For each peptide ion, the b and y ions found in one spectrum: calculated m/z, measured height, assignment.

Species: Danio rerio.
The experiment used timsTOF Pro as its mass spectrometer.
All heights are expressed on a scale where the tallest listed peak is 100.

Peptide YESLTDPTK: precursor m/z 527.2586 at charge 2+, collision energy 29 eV
248.160=18 [y2+]
293.113=25 [b2+]
345.213=100 [y3+]
380.145=26 [b3+]
460.240=42 [y4+]
493.229=4 [b4+]
561.288=58 [y5+]
674.372=47 [y6+]
709.304=11 [b6+]
761.404=89 [y7+]
890.447=29 [y8+]

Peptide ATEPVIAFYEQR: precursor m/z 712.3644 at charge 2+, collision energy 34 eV
302.135=18 [b3+]
303.178=5 [y2+]
399.187=19 [b4+]
432.220=19 [y3+]
498.256=20 [b5+]
595.283=17 [y4+]
611.340=22 [b6+]
682.377=16 [b7+]
742.352=100 [y5+]
813.389=68 [y6+]
829.445=10 [b8+]
926.473=39 [y7+]
992.509=13 [b9+]
1025.542=5 [y8+]
1121.551=12 [b10+]
1122.594=17 [y9+]

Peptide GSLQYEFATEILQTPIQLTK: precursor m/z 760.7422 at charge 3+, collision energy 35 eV
248.160=60 [y2+]
258.145=62 [b3+]
350.224=55 [y6++]
361.245=79 [y3+]
386.203=58 [b4+]
400.747=38 [y7++]
464.777=44 [y8++]
489.303=18 [y4+]
521.319=61 [y9++]
549.267=48 [b5+]
602.387=64 [y5+]
642.382=64 [y11++]
678.309=34 [b6+]
692.906=28 [y12++]
699.440=93 [y6+]
728.424=38 [y13++]
800.488=100 [y7+]
801.959=30 [y14++]
825.378=24 [b7+]
866.480=34 [y15++]
896.415=23 [b8+]
928.546=67 [y8+]
997.463=70 [b9+]
1012.041=45 [y17++]
1041.630=69 [y9+]
1068.583=46 [y18++]
1126.505=38 [b10+]
1154.714=43 [y10+]
1239.589=9 [b11+]
1352.673=11 [b12+]

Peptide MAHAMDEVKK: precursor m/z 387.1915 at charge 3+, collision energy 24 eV
275.208=58 [y2+]
340.144=68 [b3+]
374.276=63 [y3+]
410.715=65 [y7++]
411.181=99 [b4+]
443.183=50 [b8++]
479.245=64 [y8++]
503.319=38 [y4+]
514.763=55 [y9++]
542.221=64 [b5+]
618.346=100 [y5+]
657.248=63 [b6+]
749.386=41 [y6+]
786.291=29 [b7+]
820.423=12 [y7+]

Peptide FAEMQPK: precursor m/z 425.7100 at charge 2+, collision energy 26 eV
244.166=52 [y2+]
348.155=19 [b3+]
372.224=13 [y3+]
479.196=23 [b4+]
503.265=37 [y4+]
632.307=100 [y5+]
703.344=89 [y6+]